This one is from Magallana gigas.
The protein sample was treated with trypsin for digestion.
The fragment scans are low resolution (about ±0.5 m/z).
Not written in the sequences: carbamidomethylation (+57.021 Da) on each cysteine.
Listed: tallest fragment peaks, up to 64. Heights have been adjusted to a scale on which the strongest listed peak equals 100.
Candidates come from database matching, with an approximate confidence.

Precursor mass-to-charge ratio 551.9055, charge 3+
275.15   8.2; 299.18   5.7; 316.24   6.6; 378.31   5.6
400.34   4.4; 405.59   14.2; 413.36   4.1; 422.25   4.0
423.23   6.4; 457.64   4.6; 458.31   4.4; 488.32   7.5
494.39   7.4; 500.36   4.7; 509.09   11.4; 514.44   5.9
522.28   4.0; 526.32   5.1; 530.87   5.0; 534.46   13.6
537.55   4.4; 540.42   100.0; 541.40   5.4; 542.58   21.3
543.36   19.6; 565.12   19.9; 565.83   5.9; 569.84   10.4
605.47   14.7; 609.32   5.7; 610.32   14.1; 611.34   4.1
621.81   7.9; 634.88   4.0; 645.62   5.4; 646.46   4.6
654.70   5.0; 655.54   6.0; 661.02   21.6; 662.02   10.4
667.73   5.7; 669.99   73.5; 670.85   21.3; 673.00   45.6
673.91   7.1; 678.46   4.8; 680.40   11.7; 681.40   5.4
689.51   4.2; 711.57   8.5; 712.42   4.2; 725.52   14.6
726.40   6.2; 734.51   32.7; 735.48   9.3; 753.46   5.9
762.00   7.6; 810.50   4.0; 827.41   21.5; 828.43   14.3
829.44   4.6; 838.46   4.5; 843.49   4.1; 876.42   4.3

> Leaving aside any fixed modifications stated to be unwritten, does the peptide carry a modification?
None.

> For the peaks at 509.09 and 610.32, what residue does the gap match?
The difference is 101.23, which corresponds to threonine (T), residue mass 101.05.

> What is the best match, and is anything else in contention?
WEEAYHDLTMACK [very strong]

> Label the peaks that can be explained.
378.31 = y3, 509.09 = y4, 610.32 = y5, 838.46 = y7, 569.84 = y9(2+), 605.47 = y10(2+), 669.99 = y11(2+), 734.51 = y12(2+), 316.24 = b2, 725.52 = y12-H2O(2+), 611.34 = y5 13C

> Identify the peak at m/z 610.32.
Ion: y5. m/z: 610.32. Corresponds to the last 5 residues (TMACK), charge 1+.

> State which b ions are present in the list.
b2.

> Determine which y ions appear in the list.
y3, y4, y5, y7, y9, y10, y11 and y12.

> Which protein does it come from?
STI1 domain-containing protein (A0A8W8L8F8), residues 200 to 212; the same sequence is also encoded elsewhere (other genes: 2).